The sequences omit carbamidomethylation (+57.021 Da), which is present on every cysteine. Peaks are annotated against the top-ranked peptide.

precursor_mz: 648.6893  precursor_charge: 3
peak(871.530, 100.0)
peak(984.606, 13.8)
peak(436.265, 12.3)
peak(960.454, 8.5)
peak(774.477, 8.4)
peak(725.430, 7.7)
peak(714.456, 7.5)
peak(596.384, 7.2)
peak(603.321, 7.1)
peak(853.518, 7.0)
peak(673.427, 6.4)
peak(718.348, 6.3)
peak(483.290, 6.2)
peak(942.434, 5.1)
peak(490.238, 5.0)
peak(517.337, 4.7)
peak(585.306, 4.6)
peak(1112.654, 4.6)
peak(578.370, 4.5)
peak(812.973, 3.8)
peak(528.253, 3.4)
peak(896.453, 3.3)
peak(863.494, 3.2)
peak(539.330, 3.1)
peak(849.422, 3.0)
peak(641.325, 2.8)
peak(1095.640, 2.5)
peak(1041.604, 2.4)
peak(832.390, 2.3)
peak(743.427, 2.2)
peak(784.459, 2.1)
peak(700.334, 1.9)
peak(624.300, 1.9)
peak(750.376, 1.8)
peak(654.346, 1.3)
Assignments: 517.34 (y4) | 673.43 (y6) | 774.48 (y7) | 871.53 (y8) | 436.27 (y8++) | 984.61 (y9) | 812.97 (y15++) | 863.49 (y16++) | 490.24 (b5) | 603.32 (b6) | 718.35 (b7) | 832.39 (b8) | 960.45 (b9) | 853.52 (y8-H2O) | 1095.64 (y10-NH3) | 585.31 (b6-H2O) | 654.35 (b7-CH4SO) | 700.33 (b7-H2O) | 896.45 (b9-CH4SO) | 942.43 (b9-H2O)
Matches:
1) M[+15.9949]ATLGIDNQLPTGVKIEK | near certain, 99%
Elemental formula: C84H146N22O28S | Intensity explained: 78% | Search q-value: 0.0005 | Protein's organism: Arabidopsis thaliana | Neutral mass: 1943.046 Da | Residues the ladder does not order: M1-A2, L4-G5, G13-V14, K15-K18

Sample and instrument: This sample is of Arabidopsis thaliana origin. Sample details: strain: Col-0; time: 2.5 weeks growth; medium: soil, 16 hour photoperiod. Proteolytic enzyme: trypsin. The spectra were recorded on Q Exactive.